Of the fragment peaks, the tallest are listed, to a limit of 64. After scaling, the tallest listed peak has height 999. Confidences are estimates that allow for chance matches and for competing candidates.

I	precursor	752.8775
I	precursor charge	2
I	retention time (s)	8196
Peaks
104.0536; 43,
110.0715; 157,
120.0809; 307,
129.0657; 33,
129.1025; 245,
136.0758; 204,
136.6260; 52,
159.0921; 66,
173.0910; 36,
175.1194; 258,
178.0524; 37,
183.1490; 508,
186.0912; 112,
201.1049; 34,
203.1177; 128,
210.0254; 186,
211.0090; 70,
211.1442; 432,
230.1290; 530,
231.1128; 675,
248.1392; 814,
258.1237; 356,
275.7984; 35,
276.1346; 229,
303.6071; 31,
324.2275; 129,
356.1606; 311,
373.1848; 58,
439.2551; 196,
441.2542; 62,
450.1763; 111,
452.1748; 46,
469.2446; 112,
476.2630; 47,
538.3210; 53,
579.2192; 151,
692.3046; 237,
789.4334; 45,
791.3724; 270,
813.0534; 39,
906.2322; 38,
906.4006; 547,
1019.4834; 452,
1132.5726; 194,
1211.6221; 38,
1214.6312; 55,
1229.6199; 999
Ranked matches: {"QFPLLDVLEC[+57.0215]DR": 0.99}
PTMs: carbamidomethylation on C10
Mass error: +0.9 ppm
Bond coverage: 9 of 11
Protein: Uncharacterized protein (LtaPh_2710600, A0A640KKI3)
Taxon: Leishmania tarentolae
Annotated peaks: 175.1194: y1, 450.1763: y3, 579.2192: y4, 692.3046: y5, 791.3724: y6, 906.4006: y7, 1019.4834: y8, 1132.5726: y9, 1229.6199: y10, 276.1346: b2, 373.1848: b3, 258.1237: b2-H2O, 356.1606: b3-NH3, 469.2446: b4-NH3, 248.1392: a2, 183.1490: internal PL-CO, 211.1442: internal PL, 324.2275: internal PLL, 439.2551: internal PLLD, 538.3210: internal PLLDV, 120.0809: immonium F

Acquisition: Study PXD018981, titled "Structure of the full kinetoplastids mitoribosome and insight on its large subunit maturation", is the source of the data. Species in the dataset: Leishmania tarentolae and Trypanosoma cruzi cruzi. Protein cleavage by trypsin. Run on Q Exactive, fragmented with HCD.